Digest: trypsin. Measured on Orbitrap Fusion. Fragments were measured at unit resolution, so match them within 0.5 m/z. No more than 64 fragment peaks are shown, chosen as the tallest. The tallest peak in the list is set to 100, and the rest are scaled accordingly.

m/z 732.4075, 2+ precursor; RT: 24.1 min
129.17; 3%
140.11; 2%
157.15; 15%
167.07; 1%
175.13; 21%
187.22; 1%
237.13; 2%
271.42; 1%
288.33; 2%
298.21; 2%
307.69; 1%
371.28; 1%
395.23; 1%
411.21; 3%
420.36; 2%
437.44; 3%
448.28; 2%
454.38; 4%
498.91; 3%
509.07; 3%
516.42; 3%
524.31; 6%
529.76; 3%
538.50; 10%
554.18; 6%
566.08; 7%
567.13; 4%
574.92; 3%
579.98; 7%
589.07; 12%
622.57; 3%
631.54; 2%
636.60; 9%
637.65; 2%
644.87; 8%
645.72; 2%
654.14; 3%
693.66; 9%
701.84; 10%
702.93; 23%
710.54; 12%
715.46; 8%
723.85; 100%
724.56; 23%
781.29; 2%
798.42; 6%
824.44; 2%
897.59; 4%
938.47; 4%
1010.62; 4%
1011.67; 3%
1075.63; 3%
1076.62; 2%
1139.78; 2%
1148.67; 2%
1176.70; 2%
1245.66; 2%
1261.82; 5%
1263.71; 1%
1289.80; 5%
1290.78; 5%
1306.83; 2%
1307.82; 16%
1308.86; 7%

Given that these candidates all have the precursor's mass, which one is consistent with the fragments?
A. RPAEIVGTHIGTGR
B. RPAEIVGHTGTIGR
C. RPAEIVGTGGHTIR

Best fit: C
b and y ion matches: 15 for A, 13 for B and 20 for C.

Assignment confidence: high
Annotation: a1 = 129.17, y1-H2O = 157.15, y1 = 175.13, y2 = 288.33, b4 = 454.38, b11++ = 538.50, b12++ = 589.07, b13-H2O++ = 636.60, p-H2O++ = 723.85, y8 = 798.42, b8 = 824.44, y9 = 897.59, b10 = 938.47, y10 = 1010.62, y10 isotope = 1011.67, b11 = 1075.63, b11 isotope = 1076.62, y11 = 1139.78, b12 = 1176.70, y13-NH3 = 1290.78, y13 = 1307.82, y13 isotope = 1308.86